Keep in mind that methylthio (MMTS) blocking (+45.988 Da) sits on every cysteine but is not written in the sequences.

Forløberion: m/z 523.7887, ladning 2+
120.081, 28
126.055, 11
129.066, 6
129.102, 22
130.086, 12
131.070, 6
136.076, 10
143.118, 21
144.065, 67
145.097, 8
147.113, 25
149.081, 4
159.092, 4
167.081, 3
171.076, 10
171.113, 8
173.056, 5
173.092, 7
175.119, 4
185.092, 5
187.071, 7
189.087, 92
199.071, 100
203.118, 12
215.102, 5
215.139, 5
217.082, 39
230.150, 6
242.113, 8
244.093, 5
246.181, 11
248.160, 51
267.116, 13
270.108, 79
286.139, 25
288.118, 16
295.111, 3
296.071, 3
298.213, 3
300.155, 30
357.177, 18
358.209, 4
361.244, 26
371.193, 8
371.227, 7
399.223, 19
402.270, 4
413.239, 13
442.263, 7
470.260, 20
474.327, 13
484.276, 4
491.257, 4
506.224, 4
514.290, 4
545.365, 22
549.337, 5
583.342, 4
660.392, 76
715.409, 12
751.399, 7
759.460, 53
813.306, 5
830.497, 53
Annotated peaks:
ion	m/z
y1	147.11
y2	248.16
y3	361.24
y4	474.33
y5	545.37
y6	660.39
y7	759.46
y8	830.50
b2	217.08
b3	288.12
y1-H2O	129.10
y1-NH3	130.09
y2-H2O	230.15
y7-H2O++	371.23
b2-H2O	199.07
b3-H2O	270.11
a2	189.09
int(AV-CO)	143.12
int(TA-CO)	145.10
int(AV)	171.11
int(TA)	173.09
int(DA)	187.07
int(VD)	215.10
int(IT)	215.14
int(AVD)	286.14
int(ALI)	298.21
int(DAL)	300.16
int(AVDA)	357.18
int(VDAL)	399.22
int(DALI)	413.24
Top hit: DTAVDALITK
Confidence: near certain
Modified residues: none
Elemental formula: C45H79N11O17
Precursor error: -2.6 ppm
Bonds covered: 8 of 9
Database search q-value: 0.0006
Precursor neutral mass: 1045.563 Da
Specificity: one end was not made by the enzyme

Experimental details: Organism: Marchantia polymorpha. The proteins were cleaved with trypsin. Instrument and fragmentation method: Orbitrap Exploris 480, HCD.